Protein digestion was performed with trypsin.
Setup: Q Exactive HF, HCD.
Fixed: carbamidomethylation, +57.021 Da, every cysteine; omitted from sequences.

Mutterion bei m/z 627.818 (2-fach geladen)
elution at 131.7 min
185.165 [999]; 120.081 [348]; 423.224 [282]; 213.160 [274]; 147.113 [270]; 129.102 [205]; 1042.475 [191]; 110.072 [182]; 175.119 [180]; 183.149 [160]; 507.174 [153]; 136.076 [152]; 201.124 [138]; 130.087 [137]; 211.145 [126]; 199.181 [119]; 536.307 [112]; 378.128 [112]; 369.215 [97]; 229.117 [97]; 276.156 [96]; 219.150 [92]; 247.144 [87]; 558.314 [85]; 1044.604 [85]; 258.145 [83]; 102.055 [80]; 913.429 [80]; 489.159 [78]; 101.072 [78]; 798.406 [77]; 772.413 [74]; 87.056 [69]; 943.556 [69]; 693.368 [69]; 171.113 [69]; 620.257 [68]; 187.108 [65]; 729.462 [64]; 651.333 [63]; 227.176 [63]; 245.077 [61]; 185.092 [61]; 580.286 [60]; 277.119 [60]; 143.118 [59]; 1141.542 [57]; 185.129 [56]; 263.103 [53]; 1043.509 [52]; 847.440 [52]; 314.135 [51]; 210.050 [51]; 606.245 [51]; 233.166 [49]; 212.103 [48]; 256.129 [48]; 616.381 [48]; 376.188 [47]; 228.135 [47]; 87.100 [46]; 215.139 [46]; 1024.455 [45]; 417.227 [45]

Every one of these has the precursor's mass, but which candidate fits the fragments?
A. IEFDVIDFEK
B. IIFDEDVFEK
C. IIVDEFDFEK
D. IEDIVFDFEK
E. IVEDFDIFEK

Answer: E
Count the b and y ions that match: 5 for A, 5 for B, 5 for C, 4 for D and 10 for E.

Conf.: 0.99
Ions assigned:
* 185.17 = a2
* 120.08 = imm. F
* 423.22 = y3
* 213.16 = b2
* 147.11 = y1
* 129.10 = y1-H2O
* 1042.48 = y8
* 507.17 = int(EDFD)
* 201.12 = int(VE-CO)
* 130.09 = y1-NH3
* 536.31 = y4
* 378.13 = int(DFD)
* 229.12 = int(VE)
* 276.16 = y2
* 258.15 = y2-H2O
* 102.06 = imm. E
* 913.43 = y7
* 798.41 = y6
* 651.33 = y5
* 245.08 = int(ED)
* 277.12 = int(FE)
* 1141.54 = y9
* 263.10 = int(DF)
* 376.19 = int(FDI)
* 1024.46 = y8-H2O